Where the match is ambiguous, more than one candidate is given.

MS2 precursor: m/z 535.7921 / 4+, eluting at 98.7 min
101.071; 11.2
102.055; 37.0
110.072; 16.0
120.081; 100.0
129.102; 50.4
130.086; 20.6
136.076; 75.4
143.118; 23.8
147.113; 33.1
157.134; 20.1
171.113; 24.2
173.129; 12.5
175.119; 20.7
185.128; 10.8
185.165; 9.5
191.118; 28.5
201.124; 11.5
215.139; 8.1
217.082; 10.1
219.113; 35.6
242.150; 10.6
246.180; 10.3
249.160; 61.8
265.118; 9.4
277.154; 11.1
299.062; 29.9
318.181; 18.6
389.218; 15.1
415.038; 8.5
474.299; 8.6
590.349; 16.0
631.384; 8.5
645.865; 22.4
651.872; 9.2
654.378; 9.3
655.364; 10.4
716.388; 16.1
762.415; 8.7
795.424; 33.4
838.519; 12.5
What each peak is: 147.113 -> y1 +K | 246.180 -> y2 +V | 474.299 -> y4 +DI | 838.519 -> y7 +HVK | 590.349 -> y10^2+ +NNI | 654.378 -> y11^2+ +Q | 762.415 -> y13^2+ +SE | 219.113 -> b2 +FA | 318.181 -> b3 +V | 389.218 -> b4 +A | 129.102 -> y1-H2O | 130.086 -> y1-NH3 | 645.865 -> y11-NH3^2+ | 191.118 -> a2 | 242.150 -> int AVA | 101.071 -> imm Q | 102.055 -> imm E | 110.072 -> imm H | 120.081 -> imm F
Sequence: FAVALDSEQNNIHVKDIVK
Reliability: confident
Modified residues: none | Theoretical neutral mass: 2139.1324 Da | Error: +3.2 ppm | Explained intensity: 52% | Order not fixed by the main ion series: F1-A2, L5-D6, S7-E8, N10-I12, H13-K15, D16-I17

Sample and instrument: The sample was obtained from Homo sapiens. Proteins were cut into peptides with trypsin. The fragmentation method was HCD.